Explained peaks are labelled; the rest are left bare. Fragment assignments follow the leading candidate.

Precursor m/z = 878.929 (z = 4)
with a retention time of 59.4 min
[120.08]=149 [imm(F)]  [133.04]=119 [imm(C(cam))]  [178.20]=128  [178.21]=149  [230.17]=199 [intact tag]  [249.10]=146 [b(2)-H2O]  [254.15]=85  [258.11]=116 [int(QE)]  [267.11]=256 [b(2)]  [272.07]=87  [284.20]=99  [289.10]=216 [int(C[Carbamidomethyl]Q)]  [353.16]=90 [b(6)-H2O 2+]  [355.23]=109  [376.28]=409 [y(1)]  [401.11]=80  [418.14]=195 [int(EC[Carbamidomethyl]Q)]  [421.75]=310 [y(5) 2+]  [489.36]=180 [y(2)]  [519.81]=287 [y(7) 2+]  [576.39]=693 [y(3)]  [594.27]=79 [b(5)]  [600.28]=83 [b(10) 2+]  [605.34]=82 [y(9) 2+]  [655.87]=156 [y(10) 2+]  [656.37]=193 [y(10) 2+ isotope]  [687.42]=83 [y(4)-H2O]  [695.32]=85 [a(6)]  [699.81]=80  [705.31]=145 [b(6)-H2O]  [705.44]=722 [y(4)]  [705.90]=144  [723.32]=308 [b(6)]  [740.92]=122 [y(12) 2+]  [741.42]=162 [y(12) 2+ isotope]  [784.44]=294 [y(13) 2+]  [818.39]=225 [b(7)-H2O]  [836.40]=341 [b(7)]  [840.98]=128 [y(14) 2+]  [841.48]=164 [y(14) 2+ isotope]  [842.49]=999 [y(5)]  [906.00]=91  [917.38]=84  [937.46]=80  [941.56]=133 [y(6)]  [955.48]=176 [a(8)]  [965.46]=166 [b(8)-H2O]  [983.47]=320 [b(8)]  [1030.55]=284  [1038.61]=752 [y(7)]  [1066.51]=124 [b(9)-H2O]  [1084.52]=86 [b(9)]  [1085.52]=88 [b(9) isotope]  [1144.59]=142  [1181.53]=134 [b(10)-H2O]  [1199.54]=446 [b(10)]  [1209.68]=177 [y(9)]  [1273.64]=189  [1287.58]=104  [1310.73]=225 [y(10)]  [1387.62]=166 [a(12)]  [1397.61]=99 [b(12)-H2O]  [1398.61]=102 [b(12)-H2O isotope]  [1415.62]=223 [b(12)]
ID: EHGRNELFTDSEC[Carbamidomethyl]QEISAVTGNPVHESLK[TMT6plex], 0.99
Chemical formula: C145[13C]4H235N42[15N]O53S
Share of listed intensity explained: 85%
Bonds covered: 20 of 28

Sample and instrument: The origin of the sample is Mus musculus. Experimental condition: run type: fraction series; material: liver; genotype: Hlcs floxed; time: 24 h fasted; tmt mix: eGFP-injected control and iCre-injected Hlcs liver knockout; fraction: 22. Proteins were proteolysed with trypsin. Note that the data were acquired on Orbitrap Fusion Lumos with HCD fragmentation.